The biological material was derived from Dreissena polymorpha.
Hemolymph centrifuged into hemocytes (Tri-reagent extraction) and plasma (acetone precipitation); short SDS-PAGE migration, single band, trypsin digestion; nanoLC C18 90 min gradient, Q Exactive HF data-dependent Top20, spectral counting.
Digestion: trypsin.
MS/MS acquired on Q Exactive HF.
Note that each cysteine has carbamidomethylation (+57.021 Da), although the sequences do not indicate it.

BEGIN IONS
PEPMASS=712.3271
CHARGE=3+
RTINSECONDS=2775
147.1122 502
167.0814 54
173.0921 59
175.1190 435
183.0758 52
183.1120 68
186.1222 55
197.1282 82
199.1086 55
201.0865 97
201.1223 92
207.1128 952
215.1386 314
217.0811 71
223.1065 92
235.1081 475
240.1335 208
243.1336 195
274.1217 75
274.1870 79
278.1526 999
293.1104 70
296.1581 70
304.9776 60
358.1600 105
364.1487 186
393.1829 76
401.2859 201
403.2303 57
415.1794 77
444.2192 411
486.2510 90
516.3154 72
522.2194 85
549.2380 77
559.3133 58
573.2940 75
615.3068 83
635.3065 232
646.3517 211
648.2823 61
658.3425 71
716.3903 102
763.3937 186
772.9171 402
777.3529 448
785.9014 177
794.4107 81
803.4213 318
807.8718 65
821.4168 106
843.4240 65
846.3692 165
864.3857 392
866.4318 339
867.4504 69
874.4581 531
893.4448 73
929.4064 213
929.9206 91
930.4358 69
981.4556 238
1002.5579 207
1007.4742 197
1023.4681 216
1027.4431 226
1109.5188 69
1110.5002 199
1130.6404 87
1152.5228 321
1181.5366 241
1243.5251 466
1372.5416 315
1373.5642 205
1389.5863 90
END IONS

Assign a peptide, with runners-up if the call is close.
  YNDRLDSYTDEKLEDMK (99%)

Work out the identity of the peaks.
147.1122 y1; 278.1526 y2; 393.1829 y3; 522.2194 y4; 635.3065 y5; 763.3937 y6; 1007.4742 y8; 549.2380 b4; 777.3529 b6; 864.3857 b7; 1027.4431 b8; 1243.5251 b10; 1372.5416 b11; 929.4064 b15++; 846.3692 b7-H2O; 1110.5002 b9-H2O; 358.1600 int(LED); 486.2510 int(DEKL)
Likely interfering peptide: ELAEDGYSGVEVR, 2+, precursor 712.34. Ions: 175.1190 y1; 243.1336 b2; 274.1870 y2; 403.2303 y3; 646.3517 y6; 866.4318 y8; 981.4556 y9; 1181.5366 y11